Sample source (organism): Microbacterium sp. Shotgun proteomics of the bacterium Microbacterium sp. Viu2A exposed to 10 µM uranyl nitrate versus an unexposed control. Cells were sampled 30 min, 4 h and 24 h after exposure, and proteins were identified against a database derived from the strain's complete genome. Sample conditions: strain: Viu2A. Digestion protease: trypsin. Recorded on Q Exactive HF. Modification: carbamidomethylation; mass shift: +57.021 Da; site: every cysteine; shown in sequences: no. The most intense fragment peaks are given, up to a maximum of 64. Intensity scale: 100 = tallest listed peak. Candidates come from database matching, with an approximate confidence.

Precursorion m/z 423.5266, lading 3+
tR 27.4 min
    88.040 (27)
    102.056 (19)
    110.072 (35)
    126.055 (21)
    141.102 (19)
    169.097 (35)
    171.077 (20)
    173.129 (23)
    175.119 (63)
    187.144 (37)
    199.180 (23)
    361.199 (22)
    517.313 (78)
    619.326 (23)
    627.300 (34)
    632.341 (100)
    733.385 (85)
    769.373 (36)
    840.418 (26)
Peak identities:
y1+ +R	175.119
y2+ +W	361.199
y4+ +HE	627.300
y6+ +AA	769.373
y7+ +A	840.418
a1+	102.056
immonium D	88.040
immonium H	110.072
Putative peptide: ESDPAAAHEWR (almost certain)
Modified residues: none; Mass error: -0.2 ppm; Backbone bonds with an ion: 5 of 10; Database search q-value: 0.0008